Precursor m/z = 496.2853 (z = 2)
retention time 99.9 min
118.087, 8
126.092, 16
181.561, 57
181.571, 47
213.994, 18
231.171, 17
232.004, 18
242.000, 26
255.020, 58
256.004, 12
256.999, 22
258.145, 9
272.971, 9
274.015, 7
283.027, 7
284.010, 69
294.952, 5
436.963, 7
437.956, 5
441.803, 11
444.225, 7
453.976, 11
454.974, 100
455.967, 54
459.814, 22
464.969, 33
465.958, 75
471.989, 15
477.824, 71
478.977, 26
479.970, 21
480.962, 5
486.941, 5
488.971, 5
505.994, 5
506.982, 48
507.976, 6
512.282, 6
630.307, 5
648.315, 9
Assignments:
118.09 → y1
126.09 → imm. K(ac)-NH3
231.17 → y2
258.15 → b2
444.23 → b3
630.31 → b5-H2O
648.32 → b5
Potential peptides:
1) SK(ac)WFGILV (90%)
Modified residues: acetylation on K2 | Elemental formula: C50H74N10O11 | Monoisotopic mass: 990.5539 Da | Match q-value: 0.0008 | Taxon: Saccharomyces cerevisiae | Precursor neutral mass: 990.556 Da | Order not shown by the fragments: S1-K2, F4-G5

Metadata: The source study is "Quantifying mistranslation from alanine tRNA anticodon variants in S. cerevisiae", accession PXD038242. This one is from Saccharomyces cerevisiae. Recorded for this sample: material: cells; medium: medium lacking leucine and uracil. The protein sample was treated with trypsin for digestion. Instrument: Orbitrap Eclipse; fragmentation: HCD.